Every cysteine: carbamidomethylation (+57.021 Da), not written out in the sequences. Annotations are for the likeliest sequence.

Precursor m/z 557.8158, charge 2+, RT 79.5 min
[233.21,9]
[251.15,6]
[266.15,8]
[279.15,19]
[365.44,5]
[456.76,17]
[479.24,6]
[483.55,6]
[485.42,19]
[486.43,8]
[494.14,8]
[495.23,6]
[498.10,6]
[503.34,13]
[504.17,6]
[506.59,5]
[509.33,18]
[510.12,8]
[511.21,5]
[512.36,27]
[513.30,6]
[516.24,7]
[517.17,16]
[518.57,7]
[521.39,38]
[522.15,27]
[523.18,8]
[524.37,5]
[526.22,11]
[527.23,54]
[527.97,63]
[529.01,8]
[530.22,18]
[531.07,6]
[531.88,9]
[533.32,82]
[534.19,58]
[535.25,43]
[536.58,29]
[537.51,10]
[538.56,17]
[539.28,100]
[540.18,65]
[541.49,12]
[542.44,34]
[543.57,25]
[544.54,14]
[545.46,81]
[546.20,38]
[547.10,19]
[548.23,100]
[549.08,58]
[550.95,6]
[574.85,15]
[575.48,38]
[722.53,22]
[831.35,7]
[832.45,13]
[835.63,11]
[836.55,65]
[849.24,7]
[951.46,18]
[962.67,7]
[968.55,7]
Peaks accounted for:
m/z 266.15: y2
m/z 365.44: y3
m/z 575.48: y5
m/z 722.53: y6
m/z 836.55: y7
m/z 951.46: y8
m/z 279.15: b2
m/z 962.67: b8
m/z 831.35: b7-H2O
m/z 832.45: b7-NH3
m/z 251.15: a2
Suggested sequence: YDNFPIVLK(+6.02) (confidence 99%)
PTMs: a heavy SILAC label on K9
Formula: C48[13C]6H81N11O14
Calculated monoisotopic mass: 1113.6166 Da
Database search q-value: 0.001
Organism: Saccharomyces cerevisiae
Observed mass: 1113.617 Da
Residues whose order the peaks leave open: P5-I6

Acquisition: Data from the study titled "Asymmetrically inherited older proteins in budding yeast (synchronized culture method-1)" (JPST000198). This one is from Saccharomyces cerevisiae. Conditions of this sample: material: daughter cells; treatment: alpha-factor synchronization; time: one cell cycle after G1 release; fraction: fraction 7. Digestion: trypsin. Recorded on LTQ Orbitrap. Fragments were measured at unit resolution, so match them within 0.5 m/z.